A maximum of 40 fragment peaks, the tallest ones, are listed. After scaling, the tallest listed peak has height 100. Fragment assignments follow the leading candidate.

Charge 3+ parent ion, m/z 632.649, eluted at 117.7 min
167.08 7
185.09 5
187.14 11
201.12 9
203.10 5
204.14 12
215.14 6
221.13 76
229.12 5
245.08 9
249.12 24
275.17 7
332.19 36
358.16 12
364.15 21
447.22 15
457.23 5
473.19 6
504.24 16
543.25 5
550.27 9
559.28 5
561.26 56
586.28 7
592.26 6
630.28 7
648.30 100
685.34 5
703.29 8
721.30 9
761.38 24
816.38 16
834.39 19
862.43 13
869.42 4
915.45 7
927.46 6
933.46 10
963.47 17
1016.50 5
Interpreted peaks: 204.14 = y(2) | 275.17 = y(3) | 332.19 = y(4) | 447.22 = y(5) | 504.24 = y(6) | 561.26 = y(7) | 648.30 = y(8) | 761.38 = y(9) | 862.43 = y(10) | 963.47 = y(11) | 249.12 = b(2) | 364.15 = b(3) | 592.26 = b(5) | 721.30 = b(6) | 834.39 = b(7) | 933.46 = b(8) | 630.28 = y(8)-H2O | 703.29 = b(6)-H2O | 816.38 = b(7)-H2O | 915.45 = b(8)-H2O | 221.13 = a(2) | 185.09 = internal-TT-H2O | 187.14 = internal-TL-CO | 201.12 = internal-VT | 203.10 = internal-TT | 215.14 = internal-TL | 229.12 = internal-DL | 245.08 = internal-DE | 358.16 = internal-LDE | 457.23 = internal-DELV | 473.19 = internal-DLDE
Proposed peptide: TFDLDELVTTLSGGN(+0.98)GAGK (90%)
Modified residues: deamidation on N15; Elemental formula: C81H130N20O32; Calculated mass: 1894.9160 Da; Matched intensity: 92%; Backbone bonds with an ion: 15 of 18; Organism: Escherichia coli

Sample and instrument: Organism of origin: Escherichia coli. Experimental condition: strain: K-12; material: cell pellet; medium: M9 minimal medium with glucose. Peptides were generated by digestion with trypsin. These are HCD spectra acquired on Q Exactive Plus.